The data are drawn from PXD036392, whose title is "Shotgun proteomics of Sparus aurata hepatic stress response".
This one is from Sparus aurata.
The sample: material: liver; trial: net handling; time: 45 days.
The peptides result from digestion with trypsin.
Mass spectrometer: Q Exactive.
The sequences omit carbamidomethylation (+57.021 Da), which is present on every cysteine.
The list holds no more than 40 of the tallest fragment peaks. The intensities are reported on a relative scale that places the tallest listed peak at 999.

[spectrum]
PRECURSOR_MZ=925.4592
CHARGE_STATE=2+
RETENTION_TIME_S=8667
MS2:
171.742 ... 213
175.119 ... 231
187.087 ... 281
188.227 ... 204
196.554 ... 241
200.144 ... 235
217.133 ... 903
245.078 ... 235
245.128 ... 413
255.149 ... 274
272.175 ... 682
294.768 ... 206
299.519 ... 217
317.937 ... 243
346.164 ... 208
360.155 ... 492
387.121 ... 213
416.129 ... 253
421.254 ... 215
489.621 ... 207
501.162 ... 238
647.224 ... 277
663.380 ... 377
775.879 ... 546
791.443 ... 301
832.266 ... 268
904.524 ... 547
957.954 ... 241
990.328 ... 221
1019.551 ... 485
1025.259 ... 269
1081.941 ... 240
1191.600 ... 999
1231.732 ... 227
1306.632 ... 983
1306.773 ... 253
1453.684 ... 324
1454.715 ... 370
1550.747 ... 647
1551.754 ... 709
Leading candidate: WIPFDGDDIQLEFVR
Match confidence: 99%
Other possibilities: -
Modified residues: none; Elemental formula: C87H124N20O25; Monoisotopic mass: 1848.9046 Da; Source protein: Dolichyl-diphosphooligosaccharide--protein glycosyltransferase 48 kDa subunit (DDOST, A0A671URB6); Taxon: Sparus aurata; Neutral mass: 1848.904 Da; Stretches of unproven order: W1-I2, G6-D7, L11-E12, F13-V14
Identified fragments: 175.119 (y1) | 217.133 (internal PF-28) | 245.128 (internal PF) | 272.175 (a2) | 360.155 (internal PFD) | 421.254 (y3) | 663.380 (y5) | 775.879 (y13(2+)) | 791.443 (y6) | 904.524 (y7) | 1019.551 (y8) | 1191.600 (y10) | 1306.632 (y11) | 1453.684 (y12) | 1550.747 (y13) | 1551.754 (y13+i)